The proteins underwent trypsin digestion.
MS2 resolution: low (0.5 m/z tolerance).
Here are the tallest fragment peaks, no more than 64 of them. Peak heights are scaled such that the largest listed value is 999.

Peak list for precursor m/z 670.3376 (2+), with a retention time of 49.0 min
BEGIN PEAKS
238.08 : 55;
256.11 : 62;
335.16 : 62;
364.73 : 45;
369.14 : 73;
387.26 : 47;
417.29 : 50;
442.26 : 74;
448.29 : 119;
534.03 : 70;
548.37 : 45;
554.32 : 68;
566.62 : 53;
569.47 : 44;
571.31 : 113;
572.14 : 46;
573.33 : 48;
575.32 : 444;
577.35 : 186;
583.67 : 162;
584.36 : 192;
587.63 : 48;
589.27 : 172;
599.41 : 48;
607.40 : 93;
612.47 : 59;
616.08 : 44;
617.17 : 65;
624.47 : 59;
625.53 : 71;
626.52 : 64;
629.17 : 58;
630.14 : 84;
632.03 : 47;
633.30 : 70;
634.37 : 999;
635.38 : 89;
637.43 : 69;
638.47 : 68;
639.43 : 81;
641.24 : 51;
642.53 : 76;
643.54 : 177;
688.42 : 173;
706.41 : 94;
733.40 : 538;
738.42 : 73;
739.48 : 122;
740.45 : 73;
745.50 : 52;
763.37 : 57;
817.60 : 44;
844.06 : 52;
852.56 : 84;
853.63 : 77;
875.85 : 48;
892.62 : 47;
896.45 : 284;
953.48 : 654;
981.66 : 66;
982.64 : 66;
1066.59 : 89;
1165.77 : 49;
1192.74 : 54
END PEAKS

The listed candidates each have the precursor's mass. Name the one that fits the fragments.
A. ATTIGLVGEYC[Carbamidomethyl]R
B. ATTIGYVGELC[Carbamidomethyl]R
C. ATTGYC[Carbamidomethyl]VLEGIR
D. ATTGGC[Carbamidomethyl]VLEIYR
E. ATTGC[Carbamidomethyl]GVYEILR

B
Counting the matched b and y ions gives 10 for A, 16 for B, 6 for C, 6 for D and 6 for E.

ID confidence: 99%
Assignments: b(3)-H2O = 256.11 | y(2) = 335.16 | b(4) = 387.26 | y(3) = 448.29 | y(10)-H2O²⁺ = 575.32 | y(4) = 577.35 | y(10)²⁺ = 584.36 | b(6)-H2O = 589.27 | b(6) = 607.40 | y(5) = 634.37 | y(5)+i = 635.38 | b(7)-H2O = 688.42 | b(7) = 706.41 | y(6) = 733.40 | b(8)-H2O = 745.50 | b(8) = 763.37 | b(9) = 892.62 | y(7) = 896.45 | y(8) = 953.48 | y(9) = 1066.59